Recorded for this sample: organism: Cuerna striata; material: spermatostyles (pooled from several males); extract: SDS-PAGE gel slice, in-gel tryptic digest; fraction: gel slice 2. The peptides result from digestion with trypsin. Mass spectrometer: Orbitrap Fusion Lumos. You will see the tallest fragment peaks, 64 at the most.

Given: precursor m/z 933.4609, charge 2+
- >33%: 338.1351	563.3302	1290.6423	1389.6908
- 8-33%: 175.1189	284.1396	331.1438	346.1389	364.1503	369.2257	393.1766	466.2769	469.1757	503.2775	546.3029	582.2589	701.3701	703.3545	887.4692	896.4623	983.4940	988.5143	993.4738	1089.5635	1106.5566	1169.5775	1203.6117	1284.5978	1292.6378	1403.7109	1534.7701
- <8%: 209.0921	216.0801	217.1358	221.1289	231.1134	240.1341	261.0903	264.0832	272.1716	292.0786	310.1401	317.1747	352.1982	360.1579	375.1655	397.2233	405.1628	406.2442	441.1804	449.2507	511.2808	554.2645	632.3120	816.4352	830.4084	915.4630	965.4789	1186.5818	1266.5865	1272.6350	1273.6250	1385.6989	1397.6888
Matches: {"FTDLPWIYEANNVQR": "99%"}
PTMs: none; Monoisotopic mass: 1864.9108 Da; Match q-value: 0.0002; Measured neutral mass: 1864.907 Da; Residues whose order the peaks leave open: F1-D3, A10-Q14
Peak labels: 175.1189 (y1), 221.1289 (a2), 231.1134 (b2-H2O), 346.1389 (b3-H2O), 364.1503 (b3), 397.2233 (int. LPW), 701.3701 (y6), 830.4084 (y7), 993.4738 (y8), 1106.5566 (y9), 1292.6378 (y10), 1389.6908 (y11)
Likely interfering peptide: AVC[Carbamidomethyl]MLSNTTAIAEAWAR, 2+, precursor 932.96. Ions: 331.1438 (b3), 632.3120 (y5), 703.3545 (y6), 816.4352 (y7), 887.4692 (y8), 988.5143 (y9), 1089.5635 (y10), 1203.6117 (y11), 1290.6423 (y12), 1534.7701 (y14)